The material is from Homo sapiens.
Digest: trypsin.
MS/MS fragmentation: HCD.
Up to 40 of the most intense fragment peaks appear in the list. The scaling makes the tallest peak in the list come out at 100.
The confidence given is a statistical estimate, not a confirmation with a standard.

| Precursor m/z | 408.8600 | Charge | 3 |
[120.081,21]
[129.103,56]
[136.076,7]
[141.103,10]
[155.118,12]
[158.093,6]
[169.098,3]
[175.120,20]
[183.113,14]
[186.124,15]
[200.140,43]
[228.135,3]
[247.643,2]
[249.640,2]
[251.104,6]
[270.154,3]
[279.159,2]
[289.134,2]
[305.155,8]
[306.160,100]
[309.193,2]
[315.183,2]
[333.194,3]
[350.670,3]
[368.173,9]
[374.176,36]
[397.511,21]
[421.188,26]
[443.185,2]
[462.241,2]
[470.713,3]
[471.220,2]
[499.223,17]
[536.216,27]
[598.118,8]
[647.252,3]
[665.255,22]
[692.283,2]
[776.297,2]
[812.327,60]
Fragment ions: immonium F (120.081); y1-NH3 (158.093); y1 (175.120); int(GK) (186.124); a2 (200.140); b2 (228.135); y2-NH3 (289.134); y2 (306.160); int(GKF) (333.194); y3 (421.188); y7++ (470.713); y8++ (499.223); y4 (536.216); y5-H2O (647.252); y5 (665.255); y6 (812.327)
Suggested sequence: NLGKFEDDMR
Certainty: 90%
Competing matches: n/a
PTMs: none
Formula: C51H81N15O18S
Theoretical neutral mass: 1223.5605 Da
Bonds covered: 8 of 9
Taxon: Homo sapiens